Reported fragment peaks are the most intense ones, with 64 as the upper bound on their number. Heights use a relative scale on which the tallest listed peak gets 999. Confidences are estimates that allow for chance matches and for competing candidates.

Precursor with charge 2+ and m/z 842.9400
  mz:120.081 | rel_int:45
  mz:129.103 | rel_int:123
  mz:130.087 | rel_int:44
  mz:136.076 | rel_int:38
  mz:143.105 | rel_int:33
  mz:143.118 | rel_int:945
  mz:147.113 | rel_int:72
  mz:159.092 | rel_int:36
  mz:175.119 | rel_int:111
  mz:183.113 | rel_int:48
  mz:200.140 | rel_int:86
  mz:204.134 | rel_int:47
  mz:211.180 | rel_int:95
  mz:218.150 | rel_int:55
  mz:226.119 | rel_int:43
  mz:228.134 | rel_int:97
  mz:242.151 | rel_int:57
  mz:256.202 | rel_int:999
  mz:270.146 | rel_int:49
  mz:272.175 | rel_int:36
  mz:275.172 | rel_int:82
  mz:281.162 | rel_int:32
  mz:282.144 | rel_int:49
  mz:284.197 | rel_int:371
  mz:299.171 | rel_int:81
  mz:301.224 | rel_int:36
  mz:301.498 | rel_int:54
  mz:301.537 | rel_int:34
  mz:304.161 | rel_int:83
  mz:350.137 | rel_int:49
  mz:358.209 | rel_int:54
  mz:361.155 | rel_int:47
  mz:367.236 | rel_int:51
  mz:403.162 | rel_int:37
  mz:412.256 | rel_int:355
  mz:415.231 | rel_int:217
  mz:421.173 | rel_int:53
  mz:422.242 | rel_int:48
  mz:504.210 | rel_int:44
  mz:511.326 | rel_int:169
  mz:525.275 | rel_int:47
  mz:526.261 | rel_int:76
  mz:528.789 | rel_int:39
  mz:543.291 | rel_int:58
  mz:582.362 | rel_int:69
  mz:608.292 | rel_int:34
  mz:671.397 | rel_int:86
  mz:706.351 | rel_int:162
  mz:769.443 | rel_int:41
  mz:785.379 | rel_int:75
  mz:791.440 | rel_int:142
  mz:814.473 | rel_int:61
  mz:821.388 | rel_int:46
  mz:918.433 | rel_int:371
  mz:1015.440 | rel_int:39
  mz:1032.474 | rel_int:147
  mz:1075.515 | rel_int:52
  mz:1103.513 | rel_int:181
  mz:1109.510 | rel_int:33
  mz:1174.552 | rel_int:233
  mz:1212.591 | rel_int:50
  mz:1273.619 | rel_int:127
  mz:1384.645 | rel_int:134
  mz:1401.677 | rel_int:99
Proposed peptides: {"[Carbamidomethyl]-LIQVAANPDYQGPNK": 0.70}
Observed mass: 1683.865 Da
Peak labels: 129.103 -> y1-H2O; 130.087 -> y1-NH3; 136.076 -> imm Y; 143.118 -> a1; 147.113 -> y1; 200.140 -> QV-CO internal; 228.134 -> QV internal; 242.151 -> IQ internal; 256.202 -> a2; 284.197 -> b2; 299.171 -> QVA internal; 358.209 -> y3; 412.256 -> b3; 415.231 -> y4; 504.210 -> PDYQ internal; 511.326 -> b4; 526.261 -> y5-NH3; 543.291 -> y5; 582.362 -> b5; 706.351 -> y6; 821.388 -> y7; 918.433 -> y8; 1015.440 -> y9-NH3; 1032.474 -> y9; 1103.513 -> y10; 1174.552 -> y11; 1273.619 -> y12; 1384.645 -> y13-NH3; 1401.677 -> y13

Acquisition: The origin of the sample is Streptomyces peucetius subsp. caesius. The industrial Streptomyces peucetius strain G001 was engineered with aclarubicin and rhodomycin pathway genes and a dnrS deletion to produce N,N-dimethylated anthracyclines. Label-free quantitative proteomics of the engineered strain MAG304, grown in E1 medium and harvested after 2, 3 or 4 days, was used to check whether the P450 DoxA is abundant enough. The enzyme used for digestion was trypsin. Instrument: Q Exactive HF, HCD.